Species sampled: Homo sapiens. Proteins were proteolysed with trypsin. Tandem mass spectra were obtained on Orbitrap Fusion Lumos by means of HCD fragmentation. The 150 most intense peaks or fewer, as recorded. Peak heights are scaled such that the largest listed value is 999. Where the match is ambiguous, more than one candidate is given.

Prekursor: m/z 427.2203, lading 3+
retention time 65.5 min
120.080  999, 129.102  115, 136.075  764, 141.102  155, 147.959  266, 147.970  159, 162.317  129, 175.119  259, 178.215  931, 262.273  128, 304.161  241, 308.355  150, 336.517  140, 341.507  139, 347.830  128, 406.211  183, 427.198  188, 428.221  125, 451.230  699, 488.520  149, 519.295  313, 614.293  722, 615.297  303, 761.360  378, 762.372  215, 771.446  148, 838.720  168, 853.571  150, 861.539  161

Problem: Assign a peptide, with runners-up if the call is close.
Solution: K[GG]YLFYFER, 99%

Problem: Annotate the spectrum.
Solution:
120.080  immonium F
136.075  immonium Y
175.119  y1
304.161  y2
406.211  b2
451.230  y3
519.295  b3
614.293  y4
615.297  y4 13C
761.360  y5

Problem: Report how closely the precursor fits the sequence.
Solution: Error -0.5 ppm vs. calculated m/z 427.2205.

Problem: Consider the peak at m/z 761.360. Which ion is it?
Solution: m/z 761.360, ion y5, the last 5 residues (FYFER), charge 1+.

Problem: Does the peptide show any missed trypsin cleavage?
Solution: The peptide contains none.

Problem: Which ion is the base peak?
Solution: Assignment for m/z 120.080: immonium F, i.e. the immonium ion of phenylalanine.